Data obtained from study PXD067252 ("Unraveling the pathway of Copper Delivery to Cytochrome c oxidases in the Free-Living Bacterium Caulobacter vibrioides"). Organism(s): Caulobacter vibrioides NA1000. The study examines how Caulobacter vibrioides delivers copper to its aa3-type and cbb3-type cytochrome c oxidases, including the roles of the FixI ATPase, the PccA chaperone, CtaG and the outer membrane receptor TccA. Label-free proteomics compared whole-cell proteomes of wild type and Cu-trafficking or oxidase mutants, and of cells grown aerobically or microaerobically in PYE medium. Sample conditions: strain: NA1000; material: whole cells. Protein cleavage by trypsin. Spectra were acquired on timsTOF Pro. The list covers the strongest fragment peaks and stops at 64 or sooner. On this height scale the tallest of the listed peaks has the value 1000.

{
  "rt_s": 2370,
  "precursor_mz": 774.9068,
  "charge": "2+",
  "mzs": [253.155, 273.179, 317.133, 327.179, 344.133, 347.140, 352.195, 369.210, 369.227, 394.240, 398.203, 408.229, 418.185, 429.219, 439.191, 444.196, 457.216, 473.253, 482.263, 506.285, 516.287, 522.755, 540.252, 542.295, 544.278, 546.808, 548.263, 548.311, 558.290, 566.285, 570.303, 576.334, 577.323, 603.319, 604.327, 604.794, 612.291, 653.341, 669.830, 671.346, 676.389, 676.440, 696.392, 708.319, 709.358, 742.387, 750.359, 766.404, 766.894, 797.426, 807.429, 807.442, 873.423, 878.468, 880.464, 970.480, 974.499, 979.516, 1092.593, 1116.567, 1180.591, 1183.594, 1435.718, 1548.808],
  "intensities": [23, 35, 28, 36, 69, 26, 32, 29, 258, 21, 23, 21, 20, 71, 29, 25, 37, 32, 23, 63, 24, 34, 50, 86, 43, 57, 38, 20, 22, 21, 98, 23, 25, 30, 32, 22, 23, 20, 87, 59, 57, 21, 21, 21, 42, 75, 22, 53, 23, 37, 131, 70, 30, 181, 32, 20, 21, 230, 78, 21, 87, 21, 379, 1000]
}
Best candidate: LPDMLTAMVAHPPR
Match confidence: confident
Calculated mass: 1547.7952 Da
Share of listed intensity explained: 72%
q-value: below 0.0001
Protein: Aerobic-type carbon monoxide dehydrogenase, large subunit CoxL (CCNA_00021, A0A0H3C4A2)
Residues: 227-240
Species: Caulobacter vibrioides
Measured neutral mass: 1547.799 Da
Peaks accounted for:
mz,ion
369.227,y(3)
506.285,y(4)
577.323,y(5)
676.389,y(6)
807.429,y(7)
878.468,y(8)
979.516,y(9)
1092.593,y(10)
546.808,y(10)++
669.830,y(12)++
1435.718,y(13)
457.216,b(4)
570.303,b(5)
671.346,b(6)
742.387,b(7)
873.423,b(8)
1180.591,b(11)
352.195,y(3)-NH3
603.319,y(11)-H2O++
709.358,y(13)-H2O++
653.341,b(6)-H2O
429.219,a(4)
766.404,parent-NH3++
1548.808,parent